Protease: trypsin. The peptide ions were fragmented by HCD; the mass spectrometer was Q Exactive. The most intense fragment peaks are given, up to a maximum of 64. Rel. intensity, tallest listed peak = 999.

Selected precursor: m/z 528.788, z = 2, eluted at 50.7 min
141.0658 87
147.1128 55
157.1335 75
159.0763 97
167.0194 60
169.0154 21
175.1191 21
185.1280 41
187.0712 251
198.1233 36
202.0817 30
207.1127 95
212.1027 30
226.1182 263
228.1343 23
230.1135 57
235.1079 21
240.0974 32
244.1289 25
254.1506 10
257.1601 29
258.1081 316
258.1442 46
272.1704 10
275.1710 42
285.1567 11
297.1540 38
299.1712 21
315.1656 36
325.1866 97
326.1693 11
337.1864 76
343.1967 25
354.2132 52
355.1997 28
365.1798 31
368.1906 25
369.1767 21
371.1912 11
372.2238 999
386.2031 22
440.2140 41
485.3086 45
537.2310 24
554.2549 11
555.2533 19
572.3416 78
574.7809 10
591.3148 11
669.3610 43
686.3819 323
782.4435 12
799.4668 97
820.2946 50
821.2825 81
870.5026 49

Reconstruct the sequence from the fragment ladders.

The precursor has m/z 528.788 and charge 2+, which gives a neutral mass of 1055.561 Da.

y fragments, read from the C-terminus, starting with one water and one proton (19.018):
y1 147.1128: +128.0950 = K
y2 275.1710: +128.0582 = Q
y3 372.2238: +97.0528 = P
y4 485.3086: +113.0848 = L/I
y5 572.3416: +87.0330 = S
y6 686.3819: +114.0403 = N
y7 799.4668: +113.0849 = L/I
y8 870.5026: +71.0358 = A
Final y -> MH+: 186.07 = a mass that would fit W, or A + D, or E + G

b-ion series, N-terminus onward, starting at 1.007 (a proton):
b ion 187.0712: +186.0639 = a mass that would fit W, or A + D, or E + G
b ion 258.1081: +71.0369 = A
b ion 371.1912: +113.0831 = L/I

These steps get as far as [gap 186.0639]ALNSLPQK, leaving the gaps open. Leu and Ile weigh the same, so both are written L.

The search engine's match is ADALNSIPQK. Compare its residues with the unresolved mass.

The gap of 186.0639 is AD, calculated 186.064.
Whole peptide: calculated 1055.561 Da, measured 1055.561.

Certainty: 0.99
What each peak is:
mz,ion
147.1128,y1+
275.1710,y2+
372.2238,y3+
485.3086,y4+
572.3416,y5+
686.3819,y6+
799.4668,y7+
870.5026,y8+
187.0712,b2+
258.1081,b3+
371.1912,b4+
257.1601,y2-H2O+
258.1442,y2-NH3+
354.2132,y3-H2O+
355.1997,y3-NH3+
669.3610,y6-NH3+
782.4435,y7-NH3+
240.0974,b3-H2O+
554.2549,b6-H2O+
159.0763,a2+
230.1135,a3+
343.1967,a4+
157.1335,int(AL-CO)
185.1280,int(AL)
198.1233,int(PQ-CO)
202.0817,int(NS)
226.1182,int(PQ)
228.1343,int(LN)
297.1540,int(LNS-H2O)
299.1712,int(ALN)
315.1656,int(LNS)
386.2031,int(ALNS)